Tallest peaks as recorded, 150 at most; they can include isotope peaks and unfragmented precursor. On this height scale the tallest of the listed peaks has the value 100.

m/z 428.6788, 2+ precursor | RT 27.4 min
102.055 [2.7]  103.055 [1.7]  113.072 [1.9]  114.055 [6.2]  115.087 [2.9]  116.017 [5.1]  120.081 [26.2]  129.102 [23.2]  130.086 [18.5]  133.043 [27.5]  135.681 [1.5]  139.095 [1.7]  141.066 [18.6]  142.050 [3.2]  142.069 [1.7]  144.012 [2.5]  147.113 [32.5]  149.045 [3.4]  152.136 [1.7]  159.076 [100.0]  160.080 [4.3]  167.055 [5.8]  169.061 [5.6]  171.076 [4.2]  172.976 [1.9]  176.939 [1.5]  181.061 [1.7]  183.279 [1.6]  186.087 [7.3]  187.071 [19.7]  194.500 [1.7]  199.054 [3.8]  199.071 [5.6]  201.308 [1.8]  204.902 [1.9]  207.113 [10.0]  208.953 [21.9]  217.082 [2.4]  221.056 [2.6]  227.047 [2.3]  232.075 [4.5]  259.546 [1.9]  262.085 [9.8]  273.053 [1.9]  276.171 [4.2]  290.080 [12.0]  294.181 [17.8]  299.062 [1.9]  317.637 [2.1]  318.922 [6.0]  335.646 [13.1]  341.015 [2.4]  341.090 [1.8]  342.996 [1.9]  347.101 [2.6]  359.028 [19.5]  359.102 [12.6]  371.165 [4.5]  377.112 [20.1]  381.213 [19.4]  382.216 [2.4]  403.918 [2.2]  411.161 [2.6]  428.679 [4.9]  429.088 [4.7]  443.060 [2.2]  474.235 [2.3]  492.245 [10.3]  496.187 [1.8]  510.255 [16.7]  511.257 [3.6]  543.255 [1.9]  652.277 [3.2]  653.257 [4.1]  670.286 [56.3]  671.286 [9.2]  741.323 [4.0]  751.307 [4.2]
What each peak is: 147.113 [y1], 294.181 [y2], 381.213 [y3], 510.255 [y4], 670.286 [y5], 335.646 [y5(2+)], 741.323 [y6], 371.165 [y6(2+)], 187.071 [b2], 347.101 [b3], 129.102 [y1-H2O], 130.086 [y1-NH3], 276.171 [y2-H2O], 492.245 [y4-H2O], 652.277 [y5-H2O], 653.257 [y5-NH3], 169.061 [b2-H2O], 159.076 [a2], 428.679 [parent(2+)], 199.071 [int(ES-H2O)], 217.082 [int(ES)], 232.075 [int(AC(+57.02))], 262.085 [int(C(+57.02)E-CO)], 290.080 [int(C(+57.02)E)], 359.102 [int(C(+57.02)ES-H2O)], 377.112 [int(C(+57.02)ES)], 102.055 [immonium E], 120.081 [immonium F], 133.043 [immonium C(cam)], 160.080 [a2 iso1], 382.216 [y3 iso1], 511.257 [y4 iso1], 671.286 [y5 iso1]
Suggested sequence: DAC(+57.02)ESFK (confidence 99%)
Mods: carbamidomethylation on C3
Mass error: -0.3 ppm
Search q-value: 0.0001
From protein: Bm9285 (Bm9285, A0A1U7F3C2)
Residues: 232-238
Measured neutral mass: 855.343 Da
Stretches of unproven order: none

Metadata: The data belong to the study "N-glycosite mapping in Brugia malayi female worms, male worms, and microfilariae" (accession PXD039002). Sample source (organism): Brugia malayi. Protein cleavage by trypsin. Recorded on Q Exactive.